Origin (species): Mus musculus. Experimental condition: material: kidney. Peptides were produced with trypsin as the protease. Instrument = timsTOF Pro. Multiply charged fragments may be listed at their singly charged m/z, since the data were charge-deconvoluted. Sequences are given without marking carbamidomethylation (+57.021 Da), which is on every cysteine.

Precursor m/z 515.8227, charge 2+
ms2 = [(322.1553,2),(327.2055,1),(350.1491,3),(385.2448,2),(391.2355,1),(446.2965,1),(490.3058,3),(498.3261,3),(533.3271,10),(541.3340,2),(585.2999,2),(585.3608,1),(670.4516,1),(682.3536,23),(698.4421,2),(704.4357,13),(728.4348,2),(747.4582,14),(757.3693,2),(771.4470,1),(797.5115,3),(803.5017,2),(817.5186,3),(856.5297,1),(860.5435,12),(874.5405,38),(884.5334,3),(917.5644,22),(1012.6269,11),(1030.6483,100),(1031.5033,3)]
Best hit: GVGLK(+86.04)VMIK (90%)
Precursor error: +5.0 ppm | Bonds covered: 7 of 8 | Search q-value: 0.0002 | Source protein: Sorbitol dehydrogenase (Sord, Q64442) | Position in protein: 341-349 | Taxon: Mus musculus | Residues the ladder does not order: G1-V2
Peak identities: 391.24 [y3 +MIK] | 490.31 [y4 +V] | 704.44 [y5 +K(+86.04)] | 817.52 [y6 +L] | 874.54 [y7 +G] | 327.21 [b4] | 541.33 [b5 +K(+86.04)] | 771.45 [b7 +VM] | 884.53 [b8 +I] | 856.53 [a8] | 385.24 [internal GLK(+86.04)]